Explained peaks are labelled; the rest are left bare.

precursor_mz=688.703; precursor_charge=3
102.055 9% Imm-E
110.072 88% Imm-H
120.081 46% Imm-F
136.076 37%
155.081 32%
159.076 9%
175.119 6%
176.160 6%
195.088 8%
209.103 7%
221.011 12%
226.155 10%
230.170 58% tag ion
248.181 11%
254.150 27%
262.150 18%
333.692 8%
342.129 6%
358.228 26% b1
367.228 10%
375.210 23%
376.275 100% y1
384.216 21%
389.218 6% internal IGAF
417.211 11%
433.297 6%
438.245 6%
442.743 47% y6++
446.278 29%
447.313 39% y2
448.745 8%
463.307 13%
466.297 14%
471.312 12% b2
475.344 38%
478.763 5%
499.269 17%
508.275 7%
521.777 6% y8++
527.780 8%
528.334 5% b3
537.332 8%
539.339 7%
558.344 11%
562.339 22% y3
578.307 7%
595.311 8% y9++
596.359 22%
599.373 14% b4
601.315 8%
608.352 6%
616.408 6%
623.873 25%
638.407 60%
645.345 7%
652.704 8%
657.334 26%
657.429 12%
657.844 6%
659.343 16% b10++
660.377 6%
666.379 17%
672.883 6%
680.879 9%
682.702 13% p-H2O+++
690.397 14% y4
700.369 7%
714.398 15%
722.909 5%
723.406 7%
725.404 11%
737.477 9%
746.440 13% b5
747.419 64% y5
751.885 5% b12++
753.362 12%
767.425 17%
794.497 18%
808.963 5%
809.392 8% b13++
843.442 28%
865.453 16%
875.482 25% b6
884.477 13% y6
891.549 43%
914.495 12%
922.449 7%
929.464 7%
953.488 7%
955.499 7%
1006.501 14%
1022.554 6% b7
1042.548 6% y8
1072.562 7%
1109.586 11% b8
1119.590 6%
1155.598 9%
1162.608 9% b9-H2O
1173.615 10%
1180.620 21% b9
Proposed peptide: (+229.16)-QIGAFEFSAHGQDAK(+229.16) (99%)
Share of listed intensity explained: 43% | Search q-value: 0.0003 | Source protein: Neelaredoxin (DQK91_14115, A0A6P1ZET7) | Protein's organism: Oceanidesulfovibrio marinus | Precursor neutral mass: 2063.087 Da

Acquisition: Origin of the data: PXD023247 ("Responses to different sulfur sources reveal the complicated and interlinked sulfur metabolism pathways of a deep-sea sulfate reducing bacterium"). Sample from Oceanidesulfovibrio marinus. Sample conditions: run type: fraction series; strain: CS1; material: cells. The protein sample was treated with trypsin for digestion. How were the spectra acquired? On Q Exactive Plus, using HCD.